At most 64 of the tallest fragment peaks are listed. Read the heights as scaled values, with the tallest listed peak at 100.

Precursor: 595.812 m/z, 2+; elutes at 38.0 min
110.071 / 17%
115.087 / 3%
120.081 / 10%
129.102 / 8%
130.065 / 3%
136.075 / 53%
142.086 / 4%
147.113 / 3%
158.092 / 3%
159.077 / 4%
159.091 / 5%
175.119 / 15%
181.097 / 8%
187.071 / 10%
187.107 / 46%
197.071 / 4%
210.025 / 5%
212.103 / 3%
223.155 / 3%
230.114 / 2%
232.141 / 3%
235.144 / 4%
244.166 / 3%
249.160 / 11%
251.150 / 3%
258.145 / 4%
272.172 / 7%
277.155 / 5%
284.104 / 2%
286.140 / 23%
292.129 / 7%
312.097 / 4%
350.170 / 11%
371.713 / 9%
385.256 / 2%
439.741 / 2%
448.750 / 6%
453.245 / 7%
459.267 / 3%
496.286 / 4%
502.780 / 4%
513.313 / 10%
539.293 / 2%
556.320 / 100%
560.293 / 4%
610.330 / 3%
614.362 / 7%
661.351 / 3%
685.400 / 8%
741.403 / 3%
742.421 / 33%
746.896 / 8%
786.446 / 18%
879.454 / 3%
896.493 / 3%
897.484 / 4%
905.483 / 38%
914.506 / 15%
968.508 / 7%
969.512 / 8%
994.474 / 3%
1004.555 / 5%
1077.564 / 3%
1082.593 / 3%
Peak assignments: y1 +R = 175.119 | y2 +G = 232.141 | y4 +NL = 459.267 | y5 +P = 556.320 | y6 +K(cm) = 742.421 | y6^2 = 371.713 | y7 +Y = 905.483 | y7^2 = 453.245 | y8 +V = 1004.555 | y8^2 = 502.780 | y9^2 +D = 560.293 | b2 +AD = 187.071 | b3 +V = 286.140 | y1-NH3 = 158.092 | y5-NH3 = 539.293 | a2 = 159.077 | a3 = 258.145 | internal PN = 212.103 | internal YK(cm) = 350.170 | Imm-Y = 136.075
Peptide candidates: {"ADVYK(cm)PNLGR": "medium"}

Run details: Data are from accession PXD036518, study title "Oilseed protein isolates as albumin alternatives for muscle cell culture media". The study tests bulk oilseed protein isolates from rapeseed, cottonseed and soybean as cheap replacements for recombinant albumin in serum-free media for bovine muscle stem cells. The isolates were characterized by shotgun proteomics to relate their protein composition to their function in culture. Sample details: organism: Brassica napus; material: rapeseed protein isolate; extract: alkaline extraction, acid precipitation, soluble at pH 7.2, ultrafiltration 3 kDa. The proteins had been digested by trypsin. The mass spectrometer used was Orbitrap Exploris 480, with HCD as the fragmentation method.